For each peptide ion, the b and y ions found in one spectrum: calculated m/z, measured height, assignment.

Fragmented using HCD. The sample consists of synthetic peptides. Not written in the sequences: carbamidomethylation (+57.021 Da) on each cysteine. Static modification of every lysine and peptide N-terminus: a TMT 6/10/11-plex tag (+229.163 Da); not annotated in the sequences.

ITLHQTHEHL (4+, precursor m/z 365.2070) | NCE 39
m/z 343.254 I 100 b1
m/z 444.302 I 79 b2
m/z 557.386 I 41 b3
m/z 269.161 I 30 y2
m/z 132.102 I 13 y1
m/z 411.755 I 12 b5^2+
m/z 694.445 I 12 b4
m/z 347.726 I 9 b4^2+
m/z 398.203 I 7 y3
m/z 462.279 I 5 b6^2+
m/z 822.503 I 4 b5
m/z 268.135 I 3 y4^2+
m/z 535.262 I 3 y4
m/z 636.310 I 3 y5
m/z 923.551 I 2 b6
m/z 301.147 I 1 y7^3+
m/z 530.809 I 1 b7^2+
m/z 764.369 I 1 y6

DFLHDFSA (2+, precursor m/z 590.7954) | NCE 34
m/z 429.221 I 100 b5^2+
m/z 605.350 I 35 b3
m/z 371.708 I 21 b4^2+
m/z 492.266 I 10 b2
m/z 502.756 I 10 b6^2+
m/z 546.272 I 8 b7^2+
m/z 857.435 I 6 b5
m/z 742.409 I 5 b4
m/z 345.197 I 4 b1
m/z 177.087 I 3 y2
m/z 576.241 I 1 y5

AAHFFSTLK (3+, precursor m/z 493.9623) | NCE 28
m/z 509.303 I 100 b3
m/z 255.155 I 77 b3^2+
m/z 677.440 I 75 y4
m/z 328.690 I 60 b4^2+
m/z 376.276 I 44 y1
m/z 489.360 I 35 y2
m/z 824.508 I 34 y5
m/z 590.407 I 33 y3
m/z 372.244 I 27 b2
m/z 402.224 I 19 b5^2+
m/z 656.372 I 14 b4
m/z 445.740 I 9 b6^2+
m/z 301.207 I 3 b1
m/z 803.440 I 3 b5
m/z 971.576 I 3 y6
m/z 496.264 I 2 b7^2+